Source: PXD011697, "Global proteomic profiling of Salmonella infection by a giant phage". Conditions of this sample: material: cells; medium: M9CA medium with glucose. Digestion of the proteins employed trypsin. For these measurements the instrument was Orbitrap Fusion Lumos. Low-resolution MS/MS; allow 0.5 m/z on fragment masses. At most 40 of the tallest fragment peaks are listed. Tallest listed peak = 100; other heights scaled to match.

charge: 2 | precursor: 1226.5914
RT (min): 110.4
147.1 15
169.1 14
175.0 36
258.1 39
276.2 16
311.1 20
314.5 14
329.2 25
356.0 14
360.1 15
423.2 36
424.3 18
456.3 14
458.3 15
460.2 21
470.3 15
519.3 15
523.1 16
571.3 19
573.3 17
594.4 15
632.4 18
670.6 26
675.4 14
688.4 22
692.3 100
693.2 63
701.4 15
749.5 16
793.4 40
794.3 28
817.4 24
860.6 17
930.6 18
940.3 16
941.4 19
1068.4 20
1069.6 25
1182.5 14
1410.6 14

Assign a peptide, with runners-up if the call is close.
ADAAMLDELINNIQFTPGDFTR (confidence 0.99)

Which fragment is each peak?
169.1 b2-H2O, 175.0 y1, 258.1 b3, 276.2 y2, 311.1 b4-H2O, 329.2 b4, 423.2 y3, 460.2 b5, 573.3 b6, 688.4 b7, 692.3 y6, 793.4 y7, 817.4 b8, 930.6 b9, 1068.4 y9

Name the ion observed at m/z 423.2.
m/z 423.2 corresponds to y3, i.e. the last 3 residues (FTR), charge 1+.